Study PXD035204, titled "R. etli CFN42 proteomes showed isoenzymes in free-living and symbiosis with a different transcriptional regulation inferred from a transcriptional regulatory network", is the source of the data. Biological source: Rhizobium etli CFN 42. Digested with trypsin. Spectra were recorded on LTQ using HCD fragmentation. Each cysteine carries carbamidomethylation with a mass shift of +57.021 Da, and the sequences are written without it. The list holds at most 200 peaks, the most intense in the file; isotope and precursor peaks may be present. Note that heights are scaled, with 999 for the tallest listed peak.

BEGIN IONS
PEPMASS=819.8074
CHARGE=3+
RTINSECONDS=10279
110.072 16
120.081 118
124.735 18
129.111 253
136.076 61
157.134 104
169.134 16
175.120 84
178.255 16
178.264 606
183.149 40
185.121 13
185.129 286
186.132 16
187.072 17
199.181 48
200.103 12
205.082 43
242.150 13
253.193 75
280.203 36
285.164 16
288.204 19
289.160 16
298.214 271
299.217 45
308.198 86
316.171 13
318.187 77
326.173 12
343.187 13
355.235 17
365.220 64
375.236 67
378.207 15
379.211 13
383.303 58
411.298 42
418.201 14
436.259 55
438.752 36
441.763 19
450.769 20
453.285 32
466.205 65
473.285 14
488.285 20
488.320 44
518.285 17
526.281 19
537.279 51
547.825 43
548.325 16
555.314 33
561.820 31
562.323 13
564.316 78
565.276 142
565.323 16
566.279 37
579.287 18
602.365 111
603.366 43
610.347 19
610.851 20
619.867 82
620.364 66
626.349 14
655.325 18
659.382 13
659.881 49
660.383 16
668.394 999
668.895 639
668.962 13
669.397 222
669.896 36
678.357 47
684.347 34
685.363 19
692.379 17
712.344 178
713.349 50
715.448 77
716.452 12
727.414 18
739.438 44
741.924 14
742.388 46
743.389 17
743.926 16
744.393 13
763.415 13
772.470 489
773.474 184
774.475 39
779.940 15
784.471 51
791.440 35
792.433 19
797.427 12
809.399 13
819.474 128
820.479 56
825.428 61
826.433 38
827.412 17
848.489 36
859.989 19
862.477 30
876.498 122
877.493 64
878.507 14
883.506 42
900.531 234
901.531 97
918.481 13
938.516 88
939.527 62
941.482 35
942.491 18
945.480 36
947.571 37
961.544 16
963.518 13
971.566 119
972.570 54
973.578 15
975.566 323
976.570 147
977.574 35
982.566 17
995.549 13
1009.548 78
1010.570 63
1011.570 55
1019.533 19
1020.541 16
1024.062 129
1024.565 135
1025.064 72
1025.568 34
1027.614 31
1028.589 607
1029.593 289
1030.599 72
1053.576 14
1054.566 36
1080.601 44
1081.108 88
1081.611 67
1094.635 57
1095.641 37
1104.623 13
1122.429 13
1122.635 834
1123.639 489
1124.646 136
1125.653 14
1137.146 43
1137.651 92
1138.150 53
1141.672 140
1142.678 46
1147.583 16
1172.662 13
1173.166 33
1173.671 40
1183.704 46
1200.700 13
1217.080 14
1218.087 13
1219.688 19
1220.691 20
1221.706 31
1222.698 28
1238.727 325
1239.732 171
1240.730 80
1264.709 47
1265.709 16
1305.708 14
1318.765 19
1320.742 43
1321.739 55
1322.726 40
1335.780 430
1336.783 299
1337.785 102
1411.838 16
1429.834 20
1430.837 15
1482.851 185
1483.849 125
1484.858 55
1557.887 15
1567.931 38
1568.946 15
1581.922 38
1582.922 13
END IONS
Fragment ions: 175.120 [y(1) +R], 288.204 [y(2) +L], 375.236 [y(3) +S], 488.320 [y(4) +L], 602.365 [y(5) +N], 715.448 [y(6) +L], 772.470 [y(7) +G], 900.531 [y(8) +Q], 450.769 [y(8)²⁺], 971.566 [y(9) +A], 1028.589 [y(10) +G], 1141.672 [y(11) +I], 1238.727 [y(12) +P], 619.867 [y(12)²⁺], 1335.780 [y(13) +P], 1482.851 [y(14) +F], 741.924 [y(14)²⁺], 1581.922 [y(15) +V], 859.989 [y(16)²⁺ +H], 995.549 [y(19)²⁺ +EAA], 1024.062 [y(20)²⁺ +G], 1080.601 [y(21)²⁺ +I], 1137.146 [y(22)²⁺ +L], 1172.662 [y(23)²⁺ +A], 185.129 [b(2) +IA], 298.214 [b(3) +L], 411.298 [b(4) +I], 668.394 [b(7) +GEA], 739.438 [b(8) +A], 876.498 [b(9) +H], 438.752 [b(9)²⁺], 975.566 [b(10) +V], 488.285 [b(10)²⁺], 1122.635 [b(11) +F], 561.820 [b(11)²⁺], 1219.688 [b(12) +P], 610.347 [b(12)²⁺], 1429.834 [b(14) +PI], 743.926 [b(15)²⁺ +G], 1557.887 [b(16) +A], 883.506 [y(8)-NH3], 441.763 [y(8)-H2O²⁺], 1010.570 [y(10)-H2O], 1221.706 [y(12)-NH3], 659.382 [y(13)-H2O²⁺], 659.881 [y(13)-NH3²⁺], 280.203 [b(3)-H2O], 1104.623 [b(11)-H2O], 157.134 [a(2)], 383.303 [a(4)], 947.571 [a(10)], 1094.635 [a(11)], 187.072 [internal-GE], 200.103 [internal-AQ], 242.150 [internal-IGA], 308.198 [internal-PPI], 355.235 [internal-ALIG], 365.220 [internal-PPIG], 379.211 [internal-AAHV], 436.259 [internal-PPIGA], 564.316 [internal-PPIGAQ], 110.072 [H immonium], 120.081 [F immonium], 186.132 [b(2) isotope], 299.217 [b(3) isotope], 562.323 [b(11)²⁺ isotope], 565.323 [internal-PPIGAQ isotope], 603.366 [y(5) isotope], 610.851 [b(12)²⁺ isotope], 620.364 [y(12)²⁺ isotope], 660.383 [y(13)-NH3²⁺ isotope], 669.397 [b(7) isotope], 716.452 [y(6) isotope], 773.474 [y(7) isotope], 774.475 [y(7) 2nd isotope], 901.531 [y(8) isotope], 972.570 [y(9) isotope], 973.578 [y(9) 2nd isotope], 976.570 [b(10) isotope], 977.574 [b(10) 2nd isotope], 1011.570 [y(10)-H2O isotope], 1024.565 [y(20)²⁺ isotope], 1025.064 [y(20)²⁺ 2nd isotope], 1025.568 [y(20)²⁺ 3rd isotope], 1029.593 [y(10) isotope], 1030.599 [y(10) 2nd isotope], 1081.108 [y(21)²⁺ isotope], 1081.611 [y(21)²⁺ 2nd isotope], 1095.641 [a(11) isotope], 1123.639 [b(11) isotope], 1124.646 [b(11) 2nd isotope], 1125.653 [b(11) 3rd isotope], 1137.651 [y(22)²⁺ isotope], 1138.150 [y(22)²⁺ 2nd isotope], 1142.678 [y(11) isotope], 1173.166 [y(23)²⁺ isotope], 1173.671 [y(23)²⁺ 2nd isotope], 1220.691 [b(12) isotope], 1239.732 [y(12) isotope], 1240.730 [y(12) 2nd isotope], 1336.783 [y(13) isotope], 1337.785 [y(13) 2nd isotope], 1430.837 [b(14) isotope], 1483.849 [y(14) isotope], 1484.858 [y(14) 2nd isotope], 1582.922 [y(15) isotope]
Peptide: IALIGEAAHVFPPIGAQGLNLSLR
Chance of being right: 99%
Close rivals: n/a
Monoisotopic mass: 2456.3904 Da; Taxon: Rhizobium etli; Observed mass: 2456.400 Da; Residues whose order the peaks leave open: E6-A7